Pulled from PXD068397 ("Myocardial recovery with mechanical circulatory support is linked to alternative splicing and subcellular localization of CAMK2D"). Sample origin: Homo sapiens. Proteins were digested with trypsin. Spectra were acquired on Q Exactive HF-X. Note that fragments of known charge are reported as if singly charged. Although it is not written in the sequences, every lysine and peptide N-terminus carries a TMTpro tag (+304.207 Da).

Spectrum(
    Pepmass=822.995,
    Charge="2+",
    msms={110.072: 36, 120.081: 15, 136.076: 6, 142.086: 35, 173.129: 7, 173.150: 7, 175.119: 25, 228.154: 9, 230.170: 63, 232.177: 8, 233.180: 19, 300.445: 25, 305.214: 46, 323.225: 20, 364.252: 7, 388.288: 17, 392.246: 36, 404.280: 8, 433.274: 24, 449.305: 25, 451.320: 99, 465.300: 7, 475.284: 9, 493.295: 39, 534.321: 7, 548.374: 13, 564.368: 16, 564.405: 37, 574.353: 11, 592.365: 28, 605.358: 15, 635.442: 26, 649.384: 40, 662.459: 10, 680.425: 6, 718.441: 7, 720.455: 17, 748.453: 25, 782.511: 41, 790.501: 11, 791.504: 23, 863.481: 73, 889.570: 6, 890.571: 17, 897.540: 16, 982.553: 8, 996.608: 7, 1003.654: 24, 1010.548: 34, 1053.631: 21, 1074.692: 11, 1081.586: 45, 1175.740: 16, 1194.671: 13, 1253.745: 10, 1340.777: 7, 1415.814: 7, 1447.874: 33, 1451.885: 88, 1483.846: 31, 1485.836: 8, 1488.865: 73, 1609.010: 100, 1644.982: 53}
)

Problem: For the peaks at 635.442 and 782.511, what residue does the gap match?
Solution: Delta = 147.069; match: phenylalanine (F) (residue mass 147.068).

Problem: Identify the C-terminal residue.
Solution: Lysine (K)

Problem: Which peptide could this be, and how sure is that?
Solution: STVGVDFALK (confidence 99%)

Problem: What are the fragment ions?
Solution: y1 = 451.320, y2 = 564.405, y3 = 635.442, y4 = 782.511, y5 = 897.540, y6 = 996.608, y7 = 1053.631, y9 = 1253.745, b1 = 392.246, b2 = 493.295, b3 = 592.365, b4 = 649.384, b5 = 748.453, b6 = 863.481, b7 = 1010.548, b8 = 1081.586, b9 = 1194.671, b2-18 = 475.284, b3-18 = 574.353, a1 = 364.252, a2 = 465.300, a3 = 564.368, a5 = 720.455, a7 = 982.553, p = 1644.982, imm F = 120.081, intact tag = 305.214

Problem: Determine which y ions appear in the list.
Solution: y1, y2, y3, y4, y5, y6, y7 and y9.

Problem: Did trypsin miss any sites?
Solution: No, none.

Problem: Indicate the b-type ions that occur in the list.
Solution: b1, b2, b3, b4, b5, b6, b7, b8 and b9.

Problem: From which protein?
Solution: Ras-related protein Rab-7L1 (RAB29, O14966), residues 38 to 47.